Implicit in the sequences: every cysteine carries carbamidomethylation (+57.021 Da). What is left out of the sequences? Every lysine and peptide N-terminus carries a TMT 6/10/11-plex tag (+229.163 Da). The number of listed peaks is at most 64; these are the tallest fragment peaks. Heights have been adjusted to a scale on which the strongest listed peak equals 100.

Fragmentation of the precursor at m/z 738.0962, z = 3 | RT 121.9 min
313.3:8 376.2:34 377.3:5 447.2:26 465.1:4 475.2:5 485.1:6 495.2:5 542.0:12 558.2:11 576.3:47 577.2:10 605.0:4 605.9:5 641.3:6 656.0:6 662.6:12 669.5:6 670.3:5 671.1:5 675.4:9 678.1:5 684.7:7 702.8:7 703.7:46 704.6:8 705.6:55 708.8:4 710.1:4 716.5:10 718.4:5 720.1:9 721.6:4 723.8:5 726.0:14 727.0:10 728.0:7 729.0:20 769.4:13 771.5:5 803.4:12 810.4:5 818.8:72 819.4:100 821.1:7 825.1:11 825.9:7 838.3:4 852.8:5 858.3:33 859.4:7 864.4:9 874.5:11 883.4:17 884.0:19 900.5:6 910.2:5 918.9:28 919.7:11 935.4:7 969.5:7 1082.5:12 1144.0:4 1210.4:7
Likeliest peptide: QQEIQLLQQAQVEAK (confidence 0.99)
Mods: only the fixed ones
Molecular formula: C91[13C]8H168N24[15N]2O30
Monoisotopic mass: 2211.2629 Da
Cleavages seen: 10 of 14
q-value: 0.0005
Source protein: RIMS-binding protein 2 (Rimbp2, Q80U40)
Protein positions: 26-40
Observed mass: 2211.267 Da
Assignments: y1 = 376.2, y1 isotope = 377.3, y2 = 447.2, b7++ = 542.0, y3-H2O = 558.2, y3 = 576.3, y3 isotope = 577.2, b8++ = 605.9, y4 = 675.4, b10++ = 705.6, b11++ = 769.4, y5 = 803.4, b12++ = 819.4, b5-H2O = 838.3, y13++ = 864.4, y6 = 874.5, b13++ = 883.4, b14++ or y14-H2O++ = 918.9, b6 = 969.5, b7 = 1082.5

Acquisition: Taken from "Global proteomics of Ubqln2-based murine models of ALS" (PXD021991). The study's record names Homo sapiens and Mus musculus. Conditions of this sample: material: hippocampus; tmt channels: Ubqln2 knockout and wild type littermates mixed; method: TMT10-plex SPS-MS3, Orbitrap Fusion; fraction: 4. The peptides result from digestion with trypsin. Fragmentation by CID. Fragment tolerance: 0.5 m/z.